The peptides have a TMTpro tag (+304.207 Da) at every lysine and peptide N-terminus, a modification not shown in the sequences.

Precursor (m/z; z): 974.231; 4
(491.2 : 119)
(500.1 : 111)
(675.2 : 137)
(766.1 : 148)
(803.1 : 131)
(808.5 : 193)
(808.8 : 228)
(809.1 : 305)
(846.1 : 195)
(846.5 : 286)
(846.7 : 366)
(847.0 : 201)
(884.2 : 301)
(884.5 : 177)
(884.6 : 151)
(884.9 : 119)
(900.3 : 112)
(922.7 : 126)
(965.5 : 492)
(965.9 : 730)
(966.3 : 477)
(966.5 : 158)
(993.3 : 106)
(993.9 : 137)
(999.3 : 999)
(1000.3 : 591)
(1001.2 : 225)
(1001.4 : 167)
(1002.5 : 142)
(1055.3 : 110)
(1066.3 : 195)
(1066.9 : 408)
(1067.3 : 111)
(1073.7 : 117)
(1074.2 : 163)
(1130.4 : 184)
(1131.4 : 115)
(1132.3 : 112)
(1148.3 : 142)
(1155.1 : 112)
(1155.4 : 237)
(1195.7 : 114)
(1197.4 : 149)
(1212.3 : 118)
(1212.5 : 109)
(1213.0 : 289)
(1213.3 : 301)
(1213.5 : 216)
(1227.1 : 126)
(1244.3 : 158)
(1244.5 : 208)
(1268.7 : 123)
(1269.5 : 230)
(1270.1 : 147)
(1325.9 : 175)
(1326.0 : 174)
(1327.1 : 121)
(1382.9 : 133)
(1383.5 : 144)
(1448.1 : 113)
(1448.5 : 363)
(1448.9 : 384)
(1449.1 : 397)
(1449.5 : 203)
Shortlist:
1. ADN[Deamidated]N[Deamidated]FNKEQQNAFYEILNMPNLNEEQR | long shot
2. ADNN[Deamidated]FN[Deamidated]KEQQNAFYEILNMPNLNEEQR | long shot
3. ADN[Deamidated]NFN[Deamidated]KEQQNAFYEILNMPNLNEEQR | long shot
4. ADNNFN[Deamidated]KEQQN[Deamidated]AFYEILNMPNLNEEQR | long shot
Precursor neutral mass: 3892.895 Da
Fragment assignments for the leading candidate:
- 491.2: b(2)
- 675.2: y(5)
- 884.5: y(7)-H2O
- 993.3: b(12)++
- 999.3: y(8)
- 1000.3: y(8) M+1
- 1066.9: b(13)++
- 1130.4: y(9)
- 1131.4: y(9) M+1
- 1148.3: b(14)++
- 1213.0: b(15)++
- 1244.5: y(10)
- 1269.5: b(16)++
- 1325.9: b(17)++
- 1382.9: b(18)++
- 1448.5: b(19)++

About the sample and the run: Sampled organism(s): Homo sapiens. Sample conditions: material: pluripotent stem cell chromatin; extract: anti-PCGF3+5 chromatin immunoprecipitation (RIME). The digesting enzyme was trypsin. Run on Orbitrap Fusion Lumos, fragmented with CID. MS2 resolution: low (0.5 m/z tolerance).